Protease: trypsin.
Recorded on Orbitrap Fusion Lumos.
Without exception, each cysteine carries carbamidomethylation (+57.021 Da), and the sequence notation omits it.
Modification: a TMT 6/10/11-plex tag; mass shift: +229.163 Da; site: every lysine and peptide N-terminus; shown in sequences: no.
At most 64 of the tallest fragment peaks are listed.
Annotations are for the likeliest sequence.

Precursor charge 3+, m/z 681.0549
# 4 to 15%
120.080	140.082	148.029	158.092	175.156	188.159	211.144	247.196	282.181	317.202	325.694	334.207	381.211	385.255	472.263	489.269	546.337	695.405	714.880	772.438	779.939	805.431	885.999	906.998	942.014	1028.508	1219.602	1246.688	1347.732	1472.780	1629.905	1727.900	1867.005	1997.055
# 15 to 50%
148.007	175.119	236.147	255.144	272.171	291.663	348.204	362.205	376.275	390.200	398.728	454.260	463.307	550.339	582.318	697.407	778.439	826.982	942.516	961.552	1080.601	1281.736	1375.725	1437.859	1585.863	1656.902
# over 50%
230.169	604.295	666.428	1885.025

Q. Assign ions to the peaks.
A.
158.092 → y1-NH3
175.119 → y1
211.144 → int. PL
230.169 → whole tag
255.144 → y2-NH3
272.171 → y2
282.181 → int. PLA
362.205 → a1
385.255 → y3
390.200 → b1
489.269 → b2
604.295 → b3
666.428 → y6
778.439 → y7-NH3
961.552 → b4
1080.601 → y10
1246.688 → b7
1347.732 → a8
1375.725 → b8
1437.859 → y11
1472.780 → b9
1585.863 → b10
1656.902 → b11

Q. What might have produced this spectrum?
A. CVDKPSTEPLALPR (0.99)

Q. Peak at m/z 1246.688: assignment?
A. The peak at m/z 1246.688 is assigned to b7, which represents the first 7 residues (CVDKPST), charge 1+.